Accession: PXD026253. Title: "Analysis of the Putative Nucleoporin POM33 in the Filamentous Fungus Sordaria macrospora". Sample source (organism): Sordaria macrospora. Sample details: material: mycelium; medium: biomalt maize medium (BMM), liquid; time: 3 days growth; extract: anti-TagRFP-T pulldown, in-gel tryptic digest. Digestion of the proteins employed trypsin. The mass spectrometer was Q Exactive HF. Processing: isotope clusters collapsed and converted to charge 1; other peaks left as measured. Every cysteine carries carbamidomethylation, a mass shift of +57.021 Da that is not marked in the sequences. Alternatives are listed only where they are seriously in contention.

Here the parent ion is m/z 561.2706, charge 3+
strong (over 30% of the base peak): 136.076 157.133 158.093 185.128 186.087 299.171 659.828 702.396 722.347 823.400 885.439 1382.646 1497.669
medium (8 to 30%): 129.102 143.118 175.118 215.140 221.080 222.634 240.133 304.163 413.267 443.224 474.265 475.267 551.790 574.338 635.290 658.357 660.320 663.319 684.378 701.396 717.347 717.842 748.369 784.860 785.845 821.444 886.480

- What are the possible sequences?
    LADGPDEVHLQQM[Oxidation]GR (prob. 0.99)

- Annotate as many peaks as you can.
  175.118  y1
635.290  y5
748.369  y6
885.439  y7
443.224  y7^2
663.319  y11^2
1382.646  y12
1497.669  y13
784.860  y14^2
185.128  b2
158.093  y1-NH3
684.378  y6-CH4SO
157.133  a2

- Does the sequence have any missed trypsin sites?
  Count: 0.

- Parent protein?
  Uncharacterized protein (SMACR_07559, A0A8S8ZYA4), residues 394 to 408.

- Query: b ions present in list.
  b2.